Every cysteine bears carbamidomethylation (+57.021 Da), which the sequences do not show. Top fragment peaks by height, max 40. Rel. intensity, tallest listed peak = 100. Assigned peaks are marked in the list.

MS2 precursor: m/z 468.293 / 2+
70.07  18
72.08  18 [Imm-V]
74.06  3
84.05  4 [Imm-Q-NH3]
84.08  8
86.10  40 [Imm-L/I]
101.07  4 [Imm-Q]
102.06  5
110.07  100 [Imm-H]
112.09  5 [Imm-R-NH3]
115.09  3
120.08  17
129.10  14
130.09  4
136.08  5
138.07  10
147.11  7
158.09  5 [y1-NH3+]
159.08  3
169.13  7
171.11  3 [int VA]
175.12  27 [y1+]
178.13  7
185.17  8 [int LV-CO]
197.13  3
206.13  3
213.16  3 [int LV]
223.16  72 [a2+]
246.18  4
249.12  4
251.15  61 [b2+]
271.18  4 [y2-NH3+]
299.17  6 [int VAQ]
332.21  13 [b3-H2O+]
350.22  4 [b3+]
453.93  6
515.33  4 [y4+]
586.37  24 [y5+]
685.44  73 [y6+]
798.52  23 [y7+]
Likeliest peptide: HLVAQVLR
Certainty: very high
Modifications: none; Calculated mass: 934.5712 Da; Explained intensity: 79%; Cleavages seen: 5 of 7; Protein: Circadian input-output histidine kinase CikA (FRAAL6455, Q0RBV2); Residues: 1022-1029; Species: Frankia alni; Measured neutral mass: 934.571 Da

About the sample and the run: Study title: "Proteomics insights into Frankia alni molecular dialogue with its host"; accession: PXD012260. The biological source of the sample is Frankia alni ACN14a. Recorded for this sample: strain: ACN14a. The proteins underwent trypsin digestion. Which instrument? Q Exactive.